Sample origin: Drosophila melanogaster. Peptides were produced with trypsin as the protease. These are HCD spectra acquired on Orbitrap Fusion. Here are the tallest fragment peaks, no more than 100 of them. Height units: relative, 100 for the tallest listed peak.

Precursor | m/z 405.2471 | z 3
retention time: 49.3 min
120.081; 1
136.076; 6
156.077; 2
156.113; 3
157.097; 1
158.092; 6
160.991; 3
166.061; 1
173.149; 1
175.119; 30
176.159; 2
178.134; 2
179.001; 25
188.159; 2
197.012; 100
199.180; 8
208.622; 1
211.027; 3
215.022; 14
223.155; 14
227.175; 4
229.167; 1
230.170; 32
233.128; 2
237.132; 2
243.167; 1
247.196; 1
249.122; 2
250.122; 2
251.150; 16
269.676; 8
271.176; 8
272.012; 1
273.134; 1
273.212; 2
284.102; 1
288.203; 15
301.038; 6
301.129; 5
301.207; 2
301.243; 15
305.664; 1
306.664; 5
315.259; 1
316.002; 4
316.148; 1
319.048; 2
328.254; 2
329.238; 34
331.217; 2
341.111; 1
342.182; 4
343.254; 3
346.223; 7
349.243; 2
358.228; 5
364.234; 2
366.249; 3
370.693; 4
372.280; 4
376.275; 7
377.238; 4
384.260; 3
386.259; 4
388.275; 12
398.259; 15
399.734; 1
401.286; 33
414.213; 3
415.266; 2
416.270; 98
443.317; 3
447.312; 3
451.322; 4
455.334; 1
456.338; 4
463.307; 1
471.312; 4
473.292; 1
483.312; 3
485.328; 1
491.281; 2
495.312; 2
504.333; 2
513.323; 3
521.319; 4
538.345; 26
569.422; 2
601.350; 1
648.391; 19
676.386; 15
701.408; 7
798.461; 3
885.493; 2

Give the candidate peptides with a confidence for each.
{"[+229.1629]-VSPYHLLR": "99%"}

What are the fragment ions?
175.12: y1, 288.20: y2, 401.29: y3, 538.35: y4, 269.68: y4²⁺, 701.41: y5, 798.46: y6, 399.73: y6²⁺, 885.49: y7, 329.24: b1, 416.27: b2, 513.32: b3, 676.39: b4, 158.09: y1-NH3, 271.18: y2-NH3, 384.26: y3-NH3, 521.32: y4-NH3, 398.26: b2-H2O, 495.31: b3-H2O, 301.24: a1, 388.28: a2, 485.33: a3, 648.39: a4, 199.18: internal LL-CO, 223.16: internal HL-CO, 227.18: internal LL, 251.15: internal HL, 273.13: internal YH-CO, 301.13: internal YH, 364.23: internal HLL, 414.21: internal YHL, 136.08: Imm-Y, 230.17: whole tag